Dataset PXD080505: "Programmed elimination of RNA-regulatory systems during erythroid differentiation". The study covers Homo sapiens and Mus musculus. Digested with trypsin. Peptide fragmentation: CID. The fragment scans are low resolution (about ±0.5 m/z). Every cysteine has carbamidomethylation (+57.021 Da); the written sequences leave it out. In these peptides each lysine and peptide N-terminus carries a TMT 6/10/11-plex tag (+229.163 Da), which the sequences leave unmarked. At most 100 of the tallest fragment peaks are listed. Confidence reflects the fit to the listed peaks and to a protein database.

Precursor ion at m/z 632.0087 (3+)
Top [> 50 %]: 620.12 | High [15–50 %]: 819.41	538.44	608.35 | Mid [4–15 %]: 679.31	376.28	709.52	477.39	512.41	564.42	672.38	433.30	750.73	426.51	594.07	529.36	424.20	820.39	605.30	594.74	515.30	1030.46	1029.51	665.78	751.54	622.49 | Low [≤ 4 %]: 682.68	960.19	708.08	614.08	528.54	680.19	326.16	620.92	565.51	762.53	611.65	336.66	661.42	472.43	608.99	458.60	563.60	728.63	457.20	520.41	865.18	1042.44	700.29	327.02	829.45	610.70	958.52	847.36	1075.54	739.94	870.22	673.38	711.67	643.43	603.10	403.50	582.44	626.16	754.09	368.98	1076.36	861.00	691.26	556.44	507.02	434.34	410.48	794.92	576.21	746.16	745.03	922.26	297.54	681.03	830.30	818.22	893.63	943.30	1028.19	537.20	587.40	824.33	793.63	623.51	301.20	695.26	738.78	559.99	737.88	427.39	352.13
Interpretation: ENQAFPLWDSTK (prob. 99%)
Modifications: only the fixed ones; Calculated mass: 1893.0038 Da; Matched intensity: 35%; Cleavages seen: 7 of 11; Protein's organism: Mus musculus; Neutral mass: 1893.004 Da
Peak assignments: {"y1": 376.28, "y2": 477.39, "y3": 564.42, "y4": 679.31, "y7++": 538.44, "b4": 672.38, "b5": 819.41, "b7": 1029.51, "b7++": 515.30, "b8++": 608.35, "b10++": 709.52, "y4-H2O": 661.42, "y3 iso1": 565.51, "b4 iso1": 673.38, "y4 iso1": 680.19, "b5 iso1": 820.39}